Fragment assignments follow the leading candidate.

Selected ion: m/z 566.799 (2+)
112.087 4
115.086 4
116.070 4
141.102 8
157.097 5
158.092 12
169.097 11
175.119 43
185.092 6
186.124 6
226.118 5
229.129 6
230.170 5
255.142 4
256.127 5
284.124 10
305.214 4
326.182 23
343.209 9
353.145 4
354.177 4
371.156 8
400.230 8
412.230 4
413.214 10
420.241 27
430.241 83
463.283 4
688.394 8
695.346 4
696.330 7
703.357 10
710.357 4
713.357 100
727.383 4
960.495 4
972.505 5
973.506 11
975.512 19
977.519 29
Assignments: [(175.119, "y1"), (343.209, "y3"), (430.241, "y4"), (713.357, "y7"), (420.241, "b1"), (703.357, "b4"), (158.092, "y1-NH3"), (229.129, "y2-NH3"), (326.182, "y3-NH3"), (412.230, "y4-H2O"), (413.214, "y4-NH3"), (695.346, "y7-H2O"), (696.330, "y7-NH3"), (141.102, "int PA-CO"), (157.097, "int SP-CO"), (169.097, "int PA"), (185.092, "int SP"), (256.127, "int SPA"), (284.124, "int PAD"), (371.156, "int PADS"), (112.087, "imm(R-NH3)"), (305.214, "tag ion")]
Sequence: (+304.21)-DPADSPAR [98%]
PTMs: a TMTpro tag on the N-terminus | Elemental formula: C41[13C]7H78N12[15N]2O17 | Theoretical neutral mass: 1131.5845 Da | Explained intensity: 75% | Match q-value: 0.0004 | Protein: Lipase maturation factor 1 (Lmf1, Q3U3R4) | Position in protein: 36-43 | Species: Mus musculus

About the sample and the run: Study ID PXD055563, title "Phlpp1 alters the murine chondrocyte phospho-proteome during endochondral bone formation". Species of origin: Mus musculus. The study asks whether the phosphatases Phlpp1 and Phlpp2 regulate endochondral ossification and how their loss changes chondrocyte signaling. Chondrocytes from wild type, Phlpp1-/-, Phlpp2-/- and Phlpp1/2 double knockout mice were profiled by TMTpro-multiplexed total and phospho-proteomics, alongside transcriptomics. Conditions of this sample: material: chondrocytes; extract: total protein (unenriched); fraction: 08. Enzyme used for proteolysis: trypsin. The experiment used Orbitrap Fusion Lumos as its mass spectrometer.